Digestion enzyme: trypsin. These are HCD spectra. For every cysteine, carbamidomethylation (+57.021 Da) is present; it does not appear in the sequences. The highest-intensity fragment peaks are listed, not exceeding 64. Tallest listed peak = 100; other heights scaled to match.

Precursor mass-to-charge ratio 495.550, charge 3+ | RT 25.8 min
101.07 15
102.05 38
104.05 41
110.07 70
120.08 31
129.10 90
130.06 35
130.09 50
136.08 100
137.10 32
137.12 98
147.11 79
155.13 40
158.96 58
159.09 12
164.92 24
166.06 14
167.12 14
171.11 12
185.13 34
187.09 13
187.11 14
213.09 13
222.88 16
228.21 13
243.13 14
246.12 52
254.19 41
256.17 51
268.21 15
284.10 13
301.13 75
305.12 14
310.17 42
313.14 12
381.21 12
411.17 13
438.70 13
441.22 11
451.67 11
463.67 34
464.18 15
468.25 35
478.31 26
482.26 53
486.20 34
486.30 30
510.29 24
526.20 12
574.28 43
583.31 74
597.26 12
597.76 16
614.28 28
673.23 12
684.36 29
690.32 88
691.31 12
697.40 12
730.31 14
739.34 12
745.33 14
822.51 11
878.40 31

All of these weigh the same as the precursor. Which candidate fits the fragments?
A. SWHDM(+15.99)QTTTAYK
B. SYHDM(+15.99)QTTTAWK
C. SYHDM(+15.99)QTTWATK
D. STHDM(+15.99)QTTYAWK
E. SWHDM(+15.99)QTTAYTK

A fits best.

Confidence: 0.99
Labelled peaks:
147.11,y1
310.17,y2
381.21,y3
482.26,y4
583.31,y5
684.36,y6
526.20,b4
673.23,b5
451.67,b7²⁺
129.10,y1-H2O
130.09,y1-NH3
597.26,y10-H2O²⁺
597.76,y10-NH3²⁺
246.12,a2
101.07,imm. Q
104.05,imm. M
110.07,imm. H
136.08,imm. Y
159.09,imm. W